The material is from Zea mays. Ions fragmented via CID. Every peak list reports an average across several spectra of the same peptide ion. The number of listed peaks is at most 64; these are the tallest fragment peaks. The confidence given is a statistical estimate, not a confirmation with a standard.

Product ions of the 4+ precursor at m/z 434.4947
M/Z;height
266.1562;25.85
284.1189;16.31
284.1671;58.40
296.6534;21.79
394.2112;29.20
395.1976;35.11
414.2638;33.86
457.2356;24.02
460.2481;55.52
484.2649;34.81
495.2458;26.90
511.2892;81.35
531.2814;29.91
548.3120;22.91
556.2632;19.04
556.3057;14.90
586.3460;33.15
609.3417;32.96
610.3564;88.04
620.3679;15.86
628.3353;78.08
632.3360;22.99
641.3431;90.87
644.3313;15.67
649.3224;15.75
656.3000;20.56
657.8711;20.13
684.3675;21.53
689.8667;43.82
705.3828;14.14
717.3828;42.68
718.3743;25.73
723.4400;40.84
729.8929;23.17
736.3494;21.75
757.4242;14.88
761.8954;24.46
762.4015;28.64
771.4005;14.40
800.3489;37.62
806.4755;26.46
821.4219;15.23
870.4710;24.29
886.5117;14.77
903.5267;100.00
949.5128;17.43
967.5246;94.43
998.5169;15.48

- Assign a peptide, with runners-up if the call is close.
  VISGPGEKPM(ox)IVVQHK - 0.99

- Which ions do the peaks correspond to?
  m/z 266.16: y2-H2O
m/z 284.12: internal-PGE
m/z 284.17: y2
m/z 394.21: y3-H2O
m/z 395.20: y3-NH3
m/z 457.24: internal-PM(ox)IV
m/z 460.25: y12+++
m/z 484.26: y8++
m/z 548.31: y9++
m/z 556.31: internal-PM(ox)IVV
m/z 609.34: y11-CH4SO++
m/z 610.36: y5
m/z 632.34: y11-H2O++
m/z 641.34: y11++
m/z 656.30: internal-PGEKPM(ox)
m/z 657.87: y12-CH4SO++
m/z 684.37: internal-PM(ox)IVVQ
m/z 689.87: y12++
m/z 717.38: b14-H2O++
m/z 718.37: y13++
m/z 723.44: y6
m/z 729.89: y14-CH4SO++
m/z 761.90: y14++
m/z 762.40: y14++ M+1
m/z 806.48: y7-CH4SO
m/z 870.47: y7
m/z 903.53: y8-CH4SO
m/z 967.52: y8

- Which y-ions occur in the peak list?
  y2, y5, y6, y7, y8, y9, y11, y12, y13 and y14.